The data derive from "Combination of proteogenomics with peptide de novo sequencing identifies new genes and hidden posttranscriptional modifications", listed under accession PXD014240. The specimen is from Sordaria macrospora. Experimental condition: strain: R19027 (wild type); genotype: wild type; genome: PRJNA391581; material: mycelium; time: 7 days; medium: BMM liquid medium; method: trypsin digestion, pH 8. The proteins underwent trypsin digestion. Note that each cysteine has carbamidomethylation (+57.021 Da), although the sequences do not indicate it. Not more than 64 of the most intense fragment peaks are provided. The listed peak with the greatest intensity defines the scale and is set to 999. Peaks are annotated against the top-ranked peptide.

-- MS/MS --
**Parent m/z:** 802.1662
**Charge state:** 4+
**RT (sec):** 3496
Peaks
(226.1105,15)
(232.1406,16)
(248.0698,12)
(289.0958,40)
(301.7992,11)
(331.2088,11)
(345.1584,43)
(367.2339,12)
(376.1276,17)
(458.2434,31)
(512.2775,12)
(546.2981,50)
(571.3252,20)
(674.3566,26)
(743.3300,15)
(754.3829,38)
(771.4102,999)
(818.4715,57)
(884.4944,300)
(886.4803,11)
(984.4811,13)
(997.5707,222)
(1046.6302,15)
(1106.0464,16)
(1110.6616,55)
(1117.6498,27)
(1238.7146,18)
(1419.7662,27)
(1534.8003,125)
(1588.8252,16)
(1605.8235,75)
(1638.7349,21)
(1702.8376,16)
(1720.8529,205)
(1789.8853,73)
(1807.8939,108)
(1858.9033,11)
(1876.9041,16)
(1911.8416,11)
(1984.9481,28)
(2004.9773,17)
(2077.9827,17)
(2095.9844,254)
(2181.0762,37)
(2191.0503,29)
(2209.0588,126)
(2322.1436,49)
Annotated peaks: y2 +GR = 232.1406; y3 +V = 331.2088; y5 +SQ = 546.2981; y6 +Q = 674.3566; y7 +P = 771.4102; y8 +I = 884.4944; y9 +I = 997.5707; y10 +L = 1110.6616; y11 +Q = 1238.7146; b3 +AIC = 345.1584; b4 +I = 458.2434; b5 +L = 571.3252; b9 = 1046.6302; b10 +A = 1117.6498; b13 +STN = 1419.7662; b14 +D = 1534.8003; b14^3 = 512.2775; b15 +A = 1605.8235; b16 +D = 1720.8529; b17 +S = 1807.8939; b18^2 +C = 984.4811; b19 +Q = 2095.9844; b20 +L = 2209.0588; b21 +I = 2322.1436; y7-NH3 = 754.3829; y18-NH3 = 1984.9481; b7-H2O = 818.4715; b15-NH3 = 1588.8252; b16-H2O = 1702.8376; b17-H2O = 1789.8853; b19-H2O = 2077.9827; b20-H2O = 2191.0503; a20 = 2181.0762; internal-SC = 248.0698; internal-CQ = 289.0958; internal-SCQ = 376.1276
Peptide call: AICILKHPLASTNDADSCQLIIPQSQVGR
Confidence: very high, 99%
Not ruled out: n/a
Modified residues: only the fixed ones; Molecular formula: C136H229N41O44S2; Calculated mass: 3204.6384 Da; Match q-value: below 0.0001; Source protein: Rab GDP dissociation inhibitor (SMACR_01701, A0A8S9A132); Protein positions: 320-348; Protein's organism: Sordaria macrospora; Observed mass: 3204.636 Da; Order not fixed by the main ion series: A1-C3, K6-L9, S11-N13, S25-Q26, G28-R29